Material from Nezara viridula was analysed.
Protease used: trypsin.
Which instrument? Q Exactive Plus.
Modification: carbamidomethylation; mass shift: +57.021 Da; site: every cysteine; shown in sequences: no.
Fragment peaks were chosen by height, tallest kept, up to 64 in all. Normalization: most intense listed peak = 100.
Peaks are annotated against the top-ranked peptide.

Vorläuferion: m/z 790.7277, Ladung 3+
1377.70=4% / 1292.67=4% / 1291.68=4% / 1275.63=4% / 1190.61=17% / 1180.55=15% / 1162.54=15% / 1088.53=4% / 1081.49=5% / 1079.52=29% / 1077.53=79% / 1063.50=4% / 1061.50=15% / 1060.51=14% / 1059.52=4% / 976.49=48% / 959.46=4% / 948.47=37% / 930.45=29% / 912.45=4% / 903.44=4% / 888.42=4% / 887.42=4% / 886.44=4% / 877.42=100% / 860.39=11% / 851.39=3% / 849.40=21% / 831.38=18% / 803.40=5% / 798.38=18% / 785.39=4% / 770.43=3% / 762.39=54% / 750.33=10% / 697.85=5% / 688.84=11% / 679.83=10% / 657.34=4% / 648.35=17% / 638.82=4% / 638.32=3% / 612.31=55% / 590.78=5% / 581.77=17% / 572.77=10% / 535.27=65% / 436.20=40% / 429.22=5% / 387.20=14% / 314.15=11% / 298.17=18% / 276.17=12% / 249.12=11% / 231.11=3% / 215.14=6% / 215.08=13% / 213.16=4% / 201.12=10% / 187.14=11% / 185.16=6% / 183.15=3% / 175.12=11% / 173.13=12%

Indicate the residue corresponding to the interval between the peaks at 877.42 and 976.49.
It works out to 99.07, which fits valine (V) (residue mass 99.07).

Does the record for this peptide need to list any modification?
No reportable modification.

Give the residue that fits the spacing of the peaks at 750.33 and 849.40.
That is a gap of 99.07, so it matches valine (V) (residue mass 99.07).

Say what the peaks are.
175.12  y1+ +R
276.17  y2+ +T
436.20  y3+ +C
535.27  y4+ +V
648.35  y5+ +I
762.39  y6+ +N
877.42  y7+ +D
976.49  y8+ +V
1077.53  y9+ +T
1190.61  y10+ +L
750.33  b6+
849.40  b7+ +V
948.47  b8+ +V
1180.55  b10+ +MT
590.78  b10++
697.85  b12++ +LT
860.39  y7-NH3+
959.46  y8-NH3+
1059.52  y9-H2O+
1060.51  y9-NH3+
831.38  b7-H2O+
930.45  b8-H2O+
1061.50  b9-H2O+
1162.54  b10-H2O+
581.77  b10-H2O++
1275.63  b11-H2O+
638.32  b11-H2O++
688.84  b12-H2O++
249.12  a2+
173.13  int. TV-CO
185.16  int. IV-CO
187.14  int. TL-CO
201.12  int. TV
213.16  int. IV
215.14  int. TL
231.11  int. VM
638.82  b11-H2O++ 13C

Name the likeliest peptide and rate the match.
1. EFSKEEVVMTLTVDNIVCTR	99%

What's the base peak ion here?
m/z 877.42: y7+, the last 7 residues (DNIVCTR), charge 1+.

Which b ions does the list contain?
b6, b7, b8, b10 and b12.

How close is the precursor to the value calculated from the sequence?
Calculated m/z 790.7275 implies an error of +0.2 ppm.